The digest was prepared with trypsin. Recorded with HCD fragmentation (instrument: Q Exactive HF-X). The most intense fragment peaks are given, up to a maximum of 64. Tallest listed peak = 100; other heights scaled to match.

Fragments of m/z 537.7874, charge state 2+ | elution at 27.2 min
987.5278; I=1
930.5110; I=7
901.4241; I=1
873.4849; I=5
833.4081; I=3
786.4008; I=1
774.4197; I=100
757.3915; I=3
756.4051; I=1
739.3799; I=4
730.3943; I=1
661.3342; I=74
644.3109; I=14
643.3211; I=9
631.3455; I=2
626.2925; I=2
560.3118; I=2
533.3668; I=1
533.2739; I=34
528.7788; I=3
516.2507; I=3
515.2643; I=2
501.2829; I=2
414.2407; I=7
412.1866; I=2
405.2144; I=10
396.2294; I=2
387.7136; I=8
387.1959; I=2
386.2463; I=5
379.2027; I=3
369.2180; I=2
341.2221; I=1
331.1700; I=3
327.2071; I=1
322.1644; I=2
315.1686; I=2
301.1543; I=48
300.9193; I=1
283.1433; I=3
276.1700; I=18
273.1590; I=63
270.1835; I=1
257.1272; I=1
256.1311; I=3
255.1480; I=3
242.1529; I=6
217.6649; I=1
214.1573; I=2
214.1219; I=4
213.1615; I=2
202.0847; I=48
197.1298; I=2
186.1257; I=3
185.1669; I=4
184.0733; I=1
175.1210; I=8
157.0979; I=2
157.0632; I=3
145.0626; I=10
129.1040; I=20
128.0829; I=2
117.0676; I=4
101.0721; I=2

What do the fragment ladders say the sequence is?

The precursor, m/z 537.7874 with charge state 2+, has neutral mass 1073.560 Da.

y ladder (C-terminus first), start = water + proton (19.018):
y1 175.1210: +156.1032 = R
y2 276.1700: +101.0490 = T
y3 405.2144: +129.0444 = E
y4 533.2739: +128.0595 = Q
y5 661.3342: +128.0603 = Q
y6 774.4197: +113.0855 = L/I
y7 873.4849: +99.0652 = V
y8 930.5110: +57.0261 = G
y9 987.5278: +57.0168 = G
Gap between the last y ion and the whole peptide (MH+): 87.04 = S

b ions in order from the N-terminus, measured from a proton (1.007):
b2 145.0626: +144.0553 = perhaps G + S (order unknown)
b3 202.0847: +57.0221 = G
b4 301.1543: +99.0696 = V
b5 414.2407: +113.0864 = L/I

Answer: the peptide is SGGVIQQETR, with calculated mass 1073.547 Da. Caveat: nothing in these steps tells L from I.

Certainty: 0.99
Assignments: 175.1210 y(1), 276.1700 y(2), 405.2144 y(3), 533.2739 y(4), 661.3342 y(5), 331.1700 y(5)++, 774.4197 y(6), 387.7136 y(6)++, 873.4849 y(7), 930.5110 y(8), 987.5278 y(9), 145.0626 b(2), 202.0847 b(3), 301.1543 b(4), 414.2407 b(5), 515.2643 y(4)-H2O, 516.2507 y(4)-NH3, 643.3211 y(5)-H2O, 644.3109 y(5)-NH3, 322.1644 y(5)-H2O++, 756.4051 y(6)-H2O, 757.3915 y(6)-NH3, 379.2027 y(6)-NH3++, 184.0733 b(3)-H2O, 283.1433 b(4)-H2O, 396.2294 b(5)-H2O, 117.0676 a(2), 273.1590 a(4), 386.2463 a(5), 528.7788 precursor-H2O++, 129.1040 internal-GV-CO, 157.0979 internal-GV, 185.1669 internal-VI-CO, 213.1615 internal-VI, 214.1219 internal-GGV, 214.1573 internal-IQ-CO, 242.1529 internal-IQ, 257.1272 internal-QQ, 270.1835 internal-GVI, 327.2071 internal-GGVI, 341.2221 internal-VIQ, 101.0721 Imm-Q